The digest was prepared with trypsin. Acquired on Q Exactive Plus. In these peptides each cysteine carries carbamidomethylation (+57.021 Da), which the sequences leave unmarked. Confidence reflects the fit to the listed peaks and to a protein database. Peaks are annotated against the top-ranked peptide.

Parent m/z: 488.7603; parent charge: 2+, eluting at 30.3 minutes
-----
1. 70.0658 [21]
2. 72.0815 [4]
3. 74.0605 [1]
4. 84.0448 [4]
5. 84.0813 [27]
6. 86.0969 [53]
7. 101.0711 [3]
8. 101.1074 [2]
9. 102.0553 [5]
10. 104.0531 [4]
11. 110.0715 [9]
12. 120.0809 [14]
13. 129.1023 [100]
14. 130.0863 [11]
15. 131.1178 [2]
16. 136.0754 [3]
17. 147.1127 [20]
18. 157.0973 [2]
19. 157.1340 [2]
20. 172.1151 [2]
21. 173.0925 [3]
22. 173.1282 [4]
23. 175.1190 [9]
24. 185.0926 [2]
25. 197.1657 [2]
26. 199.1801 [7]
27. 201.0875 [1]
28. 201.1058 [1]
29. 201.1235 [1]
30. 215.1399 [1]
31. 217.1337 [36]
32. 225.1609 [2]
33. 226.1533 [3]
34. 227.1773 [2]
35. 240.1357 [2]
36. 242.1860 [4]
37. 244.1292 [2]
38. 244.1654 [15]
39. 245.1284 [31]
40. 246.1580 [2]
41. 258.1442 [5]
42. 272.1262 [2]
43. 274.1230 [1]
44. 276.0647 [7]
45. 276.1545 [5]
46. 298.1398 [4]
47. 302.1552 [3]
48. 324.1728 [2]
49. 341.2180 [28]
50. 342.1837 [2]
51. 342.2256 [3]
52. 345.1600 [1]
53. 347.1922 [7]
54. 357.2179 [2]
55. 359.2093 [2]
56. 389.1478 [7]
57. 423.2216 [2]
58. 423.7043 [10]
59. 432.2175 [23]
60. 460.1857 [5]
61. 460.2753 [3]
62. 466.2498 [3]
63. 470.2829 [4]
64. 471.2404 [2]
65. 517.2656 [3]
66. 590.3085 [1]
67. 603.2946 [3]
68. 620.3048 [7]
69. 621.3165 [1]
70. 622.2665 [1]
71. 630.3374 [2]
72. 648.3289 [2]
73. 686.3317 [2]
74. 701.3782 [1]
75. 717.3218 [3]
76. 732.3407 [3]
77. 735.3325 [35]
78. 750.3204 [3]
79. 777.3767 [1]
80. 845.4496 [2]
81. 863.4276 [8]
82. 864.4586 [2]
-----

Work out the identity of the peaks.
immonium E-H2O 84.0448 | immonium K-NH3 84.0813 | immonium L/I 86.0969 | immonium K 101.1074 | immonium E 102.0553 | y1-H2O 129.1023 | y1-NH3 130.0863 | y1 147.1127 | b2-NH3 225.1609 | b2 242.1860 | y2-H2O 258.1442 | y2 276.1545 | b6-H2O²⁺ 342.1837 | internal CLA 345.1600 | y3 347.1922 | internal DCL 389.1478 | y7-NH3²⁺ 423.7043 | y7²⁺ 432.2175 | internal DCLA 460.1857 | y4 460.2753 | y5 620.3048 | y6-H2O 717.3218 | y6 735.3325 | y7 863.4276

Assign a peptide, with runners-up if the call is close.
{"LKDCLAEK": "99%"}

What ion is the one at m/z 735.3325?
The signal at m/z 735.3325 corresponds to y6, namely the last 6 residues (DCLAEK), charge 1+.

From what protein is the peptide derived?
Kinesin-like protein KIFC3 (Kifc3, O35231), residues 217 to 224.

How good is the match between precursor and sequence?
The computed m/z is 488.7602; the error is therefore +0.1 ppm.

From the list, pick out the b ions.
b2.